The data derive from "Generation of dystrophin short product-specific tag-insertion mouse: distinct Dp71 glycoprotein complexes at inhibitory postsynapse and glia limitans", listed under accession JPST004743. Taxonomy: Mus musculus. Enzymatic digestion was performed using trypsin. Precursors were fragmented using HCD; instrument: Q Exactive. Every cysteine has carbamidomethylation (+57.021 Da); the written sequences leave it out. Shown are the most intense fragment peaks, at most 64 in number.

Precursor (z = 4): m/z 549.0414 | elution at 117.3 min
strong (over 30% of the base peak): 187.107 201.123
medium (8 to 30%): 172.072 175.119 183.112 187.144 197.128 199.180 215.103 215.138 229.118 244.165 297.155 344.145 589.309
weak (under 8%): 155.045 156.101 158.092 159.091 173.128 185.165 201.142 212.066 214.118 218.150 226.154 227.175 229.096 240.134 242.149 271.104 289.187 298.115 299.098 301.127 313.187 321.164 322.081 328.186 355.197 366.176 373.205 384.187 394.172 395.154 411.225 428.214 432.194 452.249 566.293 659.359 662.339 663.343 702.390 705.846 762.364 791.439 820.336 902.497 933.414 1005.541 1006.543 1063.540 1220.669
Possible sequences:
* NGGSLLIQGPGHCSLLHYAAK	highly likely
PTMs: only the fixed ones; Chemical formula: C96H153N29O28S; Monoisotopic mass: 2192.1161 Da; Bonds covered: 10 of 20; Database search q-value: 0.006; Protein match: Diacylglycerol kinase iota (Dgki, D3YWQ0)
Fragment assignments: 201.123 y2-NH3, 172.072 b2, 589.309 y5, 452.249 y4, 289.187 y3, 218.150 y2, 299.098 b4-NH3, 229.096 b3, 705.846 y13++, 902.497 y8, 212.066 b3-NH3, 298.115 b4-H2O, 702.390 y6, 566.293 b12++, 155.045 b2-NH3